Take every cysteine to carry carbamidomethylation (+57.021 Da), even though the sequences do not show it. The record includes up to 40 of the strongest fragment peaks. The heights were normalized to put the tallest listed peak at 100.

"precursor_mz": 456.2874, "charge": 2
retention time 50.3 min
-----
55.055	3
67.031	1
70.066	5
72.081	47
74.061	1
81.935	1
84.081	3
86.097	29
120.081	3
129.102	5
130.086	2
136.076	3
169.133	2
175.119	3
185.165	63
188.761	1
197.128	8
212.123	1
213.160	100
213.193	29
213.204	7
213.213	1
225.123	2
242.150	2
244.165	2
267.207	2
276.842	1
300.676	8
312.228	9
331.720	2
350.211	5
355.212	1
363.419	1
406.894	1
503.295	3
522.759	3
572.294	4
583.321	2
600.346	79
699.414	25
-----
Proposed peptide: VIVPSQIR (very likely)
PTMs: none
Chemical formula: C41H74N12O11
Calculated monoisotopic mass: 910.5600 Da
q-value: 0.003
Species: Cryptococcus neoformans
What each peak is: b2 (213.160); y5 (600.346); a2 (185.165); immonium V (72.081); immonium L/I (86.097); y6 (699.414); b3 (312.228); VP internal (197.128); y5^2 (300.676); y6^2 (350.211); immonium P (70.066); y1 (175.119); y4 (503.295); VP-CO internal (169.133); QI internal (242.150); y5-NH3 (583.321)

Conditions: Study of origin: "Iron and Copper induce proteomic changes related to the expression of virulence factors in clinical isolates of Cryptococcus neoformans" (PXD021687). Organism of origin: Cryptococcus neoformans VNI. Recorded for this sample: strain: clinical isolate 2807 (VNI); material: cytoplasmic protein extract of yeast cells; medium: minimal medium. Proteolysis was carried out with trypsin. MS instrument: Q Exactive HF.